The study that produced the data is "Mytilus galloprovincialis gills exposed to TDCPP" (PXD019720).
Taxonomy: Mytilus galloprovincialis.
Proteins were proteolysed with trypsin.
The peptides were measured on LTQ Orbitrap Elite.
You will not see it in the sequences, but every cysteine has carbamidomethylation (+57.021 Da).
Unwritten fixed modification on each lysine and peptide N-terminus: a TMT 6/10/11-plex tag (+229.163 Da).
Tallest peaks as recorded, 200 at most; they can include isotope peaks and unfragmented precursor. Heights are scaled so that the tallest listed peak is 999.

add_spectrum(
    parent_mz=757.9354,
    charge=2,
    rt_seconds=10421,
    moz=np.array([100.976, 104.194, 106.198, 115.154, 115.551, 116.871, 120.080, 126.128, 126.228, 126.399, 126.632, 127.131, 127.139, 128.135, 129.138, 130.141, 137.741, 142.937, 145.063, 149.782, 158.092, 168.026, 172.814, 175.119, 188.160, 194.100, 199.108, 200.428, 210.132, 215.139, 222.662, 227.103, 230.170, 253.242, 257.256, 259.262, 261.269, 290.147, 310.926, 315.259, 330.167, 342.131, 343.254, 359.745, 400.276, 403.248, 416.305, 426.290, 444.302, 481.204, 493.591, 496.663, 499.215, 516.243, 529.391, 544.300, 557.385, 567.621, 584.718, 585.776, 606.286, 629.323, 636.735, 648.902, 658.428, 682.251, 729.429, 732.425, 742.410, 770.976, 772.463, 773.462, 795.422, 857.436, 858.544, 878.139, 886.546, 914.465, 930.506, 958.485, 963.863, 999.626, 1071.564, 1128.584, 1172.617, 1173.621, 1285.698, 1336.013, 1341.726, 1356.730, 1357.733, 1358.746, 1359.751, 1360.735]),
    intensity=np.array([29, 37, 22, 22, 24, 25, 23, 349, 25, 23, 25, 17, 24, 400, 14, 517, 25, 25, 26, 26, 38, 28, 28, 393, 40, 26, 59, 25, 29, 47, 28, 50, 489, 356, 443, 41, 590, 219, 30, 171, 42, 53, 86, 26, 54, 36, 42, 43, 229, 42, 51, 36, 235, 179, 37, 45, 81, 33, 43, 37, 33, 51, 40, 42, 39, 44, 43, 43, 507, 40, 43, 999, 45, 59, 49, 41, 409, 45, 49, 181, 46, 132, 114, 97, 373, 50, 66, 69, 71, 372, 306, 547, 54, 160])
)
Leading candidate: LTITDLIPEDR (99%)
Modifications: only the fixed ones
Monoisotopic mass: 1513.8555 Da
Mass error: +0.5 ppm
Bond coverage: 9 of 10
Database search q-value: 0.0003
Source protein: Ig-like domain-containing protein (MGAL_10B014430, A0A8B6GQQ8)
Precursor neutral mass: 1513.856 Da
Order not shown by the fragments: P8-E9
Assigned peaks: 126.128 -> tag reporter, 127.131 -> tag reporter, 127.139 -> tag reporter, 128.135 -> tag reporter, 129.138 -> tag reporter, 130.141 -> tag reporter, 158.092 -> y1-17, 175.119 -> y1, 199.108 -> int. PE-28, 215.139 -> int. TI, 227.103 -> int. PE, 230.170 -> tag ion, 290.147 -> y2, 315.259 -> a1, 330.167 -> int. ITD, 342.131 -> int. PED, 343.254 -> b1, 416.305 -> a2, 426.290 -> b2-18, 444.302 -> b2, 499.215 -> y4-17, 516.243 -> y4, 529.391 -> a3, 557.385 -> b3, 629.323 -> y5, 658.428 -> b4, 742.410 -> y6, 773.462 -> b5, 857.436 -> y7, 858.544 -> a6, 886.546 -> b6, 958.485 -> y8, 999.626 -> b7, 1071.564 -> y9, 1172.617 -> y10, 1173.621 -> y10+i